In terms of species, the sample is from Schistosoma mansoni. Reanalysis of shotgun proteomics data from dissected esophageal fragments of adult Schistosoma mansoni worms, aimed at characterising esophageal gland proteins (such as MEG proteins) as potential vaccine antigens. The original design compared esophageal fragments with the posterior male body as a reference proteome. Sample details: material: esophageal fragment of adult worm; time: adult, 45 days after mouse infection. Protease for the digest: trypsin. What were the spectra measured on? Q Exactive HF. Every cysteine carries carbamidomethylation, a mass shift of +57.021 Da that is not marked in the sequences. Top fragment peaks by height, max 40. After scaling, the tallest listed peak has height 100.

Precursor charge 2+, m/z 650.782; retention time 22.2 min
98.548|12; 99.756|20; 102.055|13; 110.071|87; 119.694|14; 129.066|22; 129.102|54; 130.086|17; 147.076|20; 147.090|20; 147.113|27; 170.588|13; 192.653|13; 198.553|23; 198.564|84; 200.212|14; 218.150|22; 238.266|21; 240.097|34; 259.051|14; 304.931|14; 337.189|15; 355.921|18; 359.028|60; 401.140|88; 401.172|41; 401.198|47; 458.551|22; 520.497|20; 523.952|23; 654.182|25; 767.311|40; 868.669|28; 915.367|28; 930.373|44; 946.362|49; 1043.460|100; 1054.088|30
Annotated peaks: 102.06 [a1+]; 110.07 [imm H]; 129.10 [y1-H2O+]; 130.09 [y1-NH3+]; 147.11 [y1+]; 218.15 [y2+]; 240.10 [b2-H2O+]; 767.31 [y6+]; 930.37 [y7+]; 946.36 [b7+]; 1043.46 [y8+]
Proposed peptide: EQLYCETHAK + a sodium ion in place of a proton (+21.982 Da) (site open) [0.90]
Source protein: Putative pdz and lim domain protein (G4VPH8)
Position in protein: 295-304
Species: Schistosoma mansoni
Observed mass: 1299.549 Da